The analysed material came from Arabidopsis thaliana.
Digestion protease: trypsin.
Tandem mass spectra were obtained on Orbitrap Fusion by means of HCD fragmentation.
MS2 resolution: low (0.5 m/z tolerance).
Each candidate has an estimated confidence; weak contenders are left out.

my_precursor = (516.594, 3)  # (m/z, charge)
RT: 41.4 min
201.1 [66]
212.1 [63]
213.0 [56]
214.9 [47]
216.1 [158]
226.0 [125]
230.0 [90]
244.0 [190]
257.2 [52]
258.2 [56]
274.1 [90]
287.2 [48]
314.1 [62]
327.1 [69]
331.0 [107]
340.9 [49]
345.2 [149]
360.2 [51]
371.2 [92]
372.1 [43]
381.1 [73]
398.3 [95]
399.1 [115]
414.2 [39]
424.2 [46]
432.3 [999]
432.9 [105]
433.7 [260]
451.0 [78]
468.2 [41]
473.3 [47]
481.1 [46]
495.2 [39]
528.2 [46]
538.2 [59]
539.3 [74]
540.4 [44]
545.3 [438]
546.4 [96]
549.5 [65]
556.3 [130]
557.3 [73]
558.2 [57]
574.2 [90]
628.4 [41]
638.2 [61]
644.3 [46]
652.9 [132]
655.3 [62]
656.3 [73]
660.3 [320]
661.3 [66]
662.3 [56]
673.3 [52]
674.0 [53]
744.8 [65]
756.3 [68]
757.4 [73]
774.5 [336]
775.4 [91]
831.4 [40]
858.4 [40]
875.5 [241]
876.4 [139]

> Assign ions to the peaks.
a2 216.1
b2-H2O 226.0
b2 244.0
y2 274.1
y3 345.2
b4-NH3 399.1
y4-H2O 414.2
y4 432.3
y5 545.3
y5 isotope 546.4
b6-H2O 556.3
b6 574.2
y13++ 652.9
b7-H2O 655.3
y6 660.3
y6 isotope 661.3
b7 673.3
y7 774.5
y7 isotope 775.4
y8 875.5
y8 isotope 876.4

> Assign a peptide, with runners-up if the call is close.
NETATGVTNDISAVR
Match probability: 99%
Other contenders: none

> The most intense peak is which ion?
m/z 432.3 = y4; the last 4 residues (SAVR), charge 1+.